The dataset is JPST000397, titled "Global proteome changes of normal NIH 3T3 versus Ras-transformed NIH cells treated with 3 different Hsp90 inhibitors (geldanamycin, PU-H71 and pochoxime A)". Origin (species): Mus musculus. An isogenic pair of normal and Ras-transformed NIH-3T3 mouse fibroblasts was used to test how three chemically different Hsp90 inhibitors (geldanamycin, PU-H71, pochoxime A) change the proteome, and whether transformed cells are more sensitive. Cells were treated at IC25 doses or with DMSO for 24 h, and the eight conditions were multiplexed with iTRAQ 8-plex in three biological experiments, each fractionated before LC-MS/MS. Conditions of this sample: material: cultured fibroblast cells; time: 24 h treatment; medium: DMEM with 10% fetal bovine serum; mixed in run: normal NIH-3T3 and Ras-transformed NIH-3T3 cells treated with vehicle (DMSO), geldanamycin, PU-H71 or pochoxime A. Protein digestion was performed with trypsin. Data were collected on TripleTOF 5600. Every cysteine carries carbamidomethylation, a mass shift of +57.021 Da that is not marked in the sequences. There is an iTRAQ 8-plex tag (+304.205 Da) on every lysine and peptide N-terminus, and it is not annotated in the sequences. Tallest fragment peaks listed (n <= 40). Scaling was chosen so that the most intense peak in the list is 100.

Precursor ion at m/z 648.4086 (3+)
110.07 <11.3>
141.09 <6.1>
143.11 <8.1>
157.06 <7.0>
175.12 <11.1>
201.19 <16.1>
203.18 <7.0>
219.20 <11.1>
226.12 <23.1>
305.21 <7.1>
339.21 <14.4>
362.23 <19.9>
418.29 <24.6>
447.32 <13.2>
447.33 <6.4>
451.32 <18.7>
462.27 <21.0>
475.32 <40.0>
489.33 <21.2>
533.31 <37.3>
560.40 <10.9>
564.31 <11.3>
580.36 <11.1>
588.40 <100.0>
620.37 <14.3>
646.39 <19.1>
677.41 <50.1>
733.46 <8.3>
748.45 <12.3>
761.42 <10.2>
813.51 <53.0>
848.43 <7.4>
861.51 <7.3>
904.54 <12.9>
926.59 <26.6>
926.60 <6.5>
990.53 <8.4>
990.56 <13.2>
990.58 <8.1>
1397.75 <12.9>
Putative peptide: GLIPQLIGVAPEK (50%) / GLLPQLLGVAPEK (50%)
Observed mass: 1942.204 Da
Fragment assignments under the best match: 451.32 y1 +K; 580.36 y2 +E; 677.41 y3 +P; 339.21 y3^2; 748.45 y4 +A; 904.54 y6 +GV; 362.23 b1 +G; 475.32 b2 +L; 588.40 b3 +I; 813.51 b5 +PQ; 926.60 b6 +L; 447.32 a2; 560.40 a3; 226.12 internal PQ; 305.21 intact tag